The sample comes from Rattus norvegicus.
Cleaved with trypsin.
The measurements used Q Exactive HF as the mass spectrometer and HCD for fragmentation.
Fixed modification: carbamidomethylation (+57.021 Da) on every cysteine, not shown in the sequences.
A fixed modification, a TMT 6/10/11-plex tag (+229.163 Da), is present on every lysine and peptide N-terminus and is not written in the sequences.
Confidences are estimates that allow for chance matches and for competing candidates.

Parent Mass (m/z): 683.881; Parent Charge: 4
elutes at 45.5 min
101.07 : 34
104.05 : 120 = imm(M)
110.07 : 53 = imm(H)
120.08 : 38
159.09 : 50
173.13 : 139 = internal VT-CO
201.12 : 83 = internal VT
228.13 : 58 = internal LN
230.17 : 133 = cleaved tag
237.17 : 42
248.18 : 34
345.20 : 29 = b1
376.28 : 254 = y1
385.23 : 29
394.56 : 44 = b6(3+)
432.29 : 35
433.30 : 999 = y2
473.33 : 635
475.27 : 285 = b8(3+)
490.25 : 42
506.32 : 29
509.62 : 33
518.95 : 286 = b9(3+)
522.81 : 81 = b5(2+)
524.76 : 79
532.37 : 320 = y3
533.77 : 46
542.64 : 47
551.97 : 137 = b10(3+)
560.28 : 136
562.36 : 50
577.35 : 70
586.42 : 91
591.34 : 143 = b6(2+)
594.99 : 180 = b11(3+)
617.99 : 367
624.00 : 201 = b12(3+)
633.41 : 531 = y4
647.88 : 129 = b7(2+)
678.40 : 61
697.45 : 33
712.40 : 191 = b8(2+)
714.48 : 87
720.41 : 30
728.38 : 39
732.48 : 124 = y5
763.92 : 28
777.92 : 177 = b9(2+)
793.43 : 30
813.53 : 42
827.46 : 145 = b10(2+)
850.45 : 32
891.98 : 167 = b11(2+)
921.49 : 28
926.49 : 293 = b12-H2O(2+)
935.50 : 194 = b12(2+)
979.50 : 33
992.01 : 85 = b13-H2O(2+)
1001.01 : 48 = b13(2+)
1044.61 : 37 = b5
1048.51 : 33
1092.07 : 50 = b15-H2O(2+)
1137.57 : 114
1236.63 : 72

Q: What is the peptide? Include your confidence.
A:
1. DLNKDHIEMVESMVTVGK, 99%

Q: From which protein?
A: Adenosine 5'-monophosphoramidase HINT3 (Hint3, Q8K3P7), residues 91 to 108.

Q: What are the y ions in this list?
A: y1, y2, y3, y4 and y5.

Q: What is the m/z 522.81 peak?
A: What appears at m/z 522.81 is b5(2+), namely the first 5 residues (DLNKD), charge 2+.

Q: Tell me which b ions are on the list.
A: b1, b5, b6, b7, b8, b9, b10, b11, b12 and b13.